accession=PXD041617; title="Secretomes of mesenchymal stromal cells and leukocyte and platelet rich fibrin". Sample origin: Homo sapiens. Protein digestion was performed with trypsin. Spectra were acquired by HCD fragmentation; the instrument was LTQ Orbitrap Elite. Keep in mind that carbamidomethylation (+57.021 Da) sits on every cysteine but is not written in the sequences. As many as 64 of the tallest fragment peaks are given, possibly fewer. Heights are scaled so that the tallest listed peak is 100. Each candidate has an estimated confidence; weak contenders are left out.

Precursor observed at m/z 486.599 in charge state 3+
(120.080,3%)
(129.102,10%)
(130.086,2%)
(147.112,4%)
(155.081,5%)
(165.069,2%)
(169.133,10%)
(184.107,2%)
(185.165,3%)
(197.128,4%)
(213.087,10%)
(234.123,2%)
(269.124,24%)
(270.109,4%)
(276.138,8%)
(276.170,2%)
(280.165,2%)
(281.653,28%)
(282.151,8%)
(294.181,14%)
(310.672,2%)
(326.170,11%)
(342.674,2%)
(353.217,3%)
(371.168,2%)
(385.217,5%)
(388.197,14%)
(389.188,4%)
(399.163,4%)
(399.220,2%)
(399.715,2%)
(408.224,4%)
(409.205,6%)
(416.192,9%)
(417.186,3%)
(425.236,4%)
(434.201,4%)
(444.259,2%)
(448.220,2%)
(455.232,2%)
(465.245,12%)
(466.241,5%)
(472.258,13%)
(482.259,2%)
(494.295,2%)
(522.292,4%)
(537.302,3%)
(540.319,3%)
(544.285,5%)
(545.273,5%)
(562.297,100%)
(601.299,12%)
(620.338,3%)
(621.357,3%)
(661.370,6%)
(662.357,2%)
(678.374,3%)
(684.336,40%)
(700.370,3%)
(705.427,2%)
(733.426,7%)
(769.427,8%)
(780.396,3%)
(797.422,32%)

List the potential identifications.
1) M[+15.9949]KPVPDLVPGNFK | 99%

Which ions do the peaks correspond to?
120.080 (imm(F)); 129.102 (y1-H2O); 130.086 (y1-NH3); 147.112 (y1); 155.081 (internal-PG); 169.133 (internal-PV-CO); 197.128 (internal-PV); 213.087 (internal-PD); 269.124 (internal-PGN); 276.138 (b2); 276.170 (y2-H2O); 281.653 (y5++); 294.181 (y2); 326.170 (internal-PDL); 342.674 (b6++); 408.224 (y3); 409.205 (internal-PVPD); 416.192 (internal-PGNF); 425.236 (internal-VPDL); 448.220 (y4-NH3); 455.232 (b4-NH3); 465.245 (y4); 472.258 (b4); 522.292 (internal-PVPDL); 545.273 (y5-NH3); 562.297 (y5); 620.338 (b6-CH4SO); 621.357 (internal-PVPDLV); 661.370 (y6); 684.336 (b6); 733.426 (b7-CH4SO); 769.427 (a7); 780.396 (b7-NH3); 797.422 (b7)

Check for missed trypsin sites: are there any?
No.

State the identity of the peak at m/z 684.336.
The peak at m/z 684.336 is assigned to b6, which represents the first 6 residues (MKPVPD), charge 1+.

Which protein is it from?
Fibrinogen alpha chain (FGA, P02671), residues 226 to 238.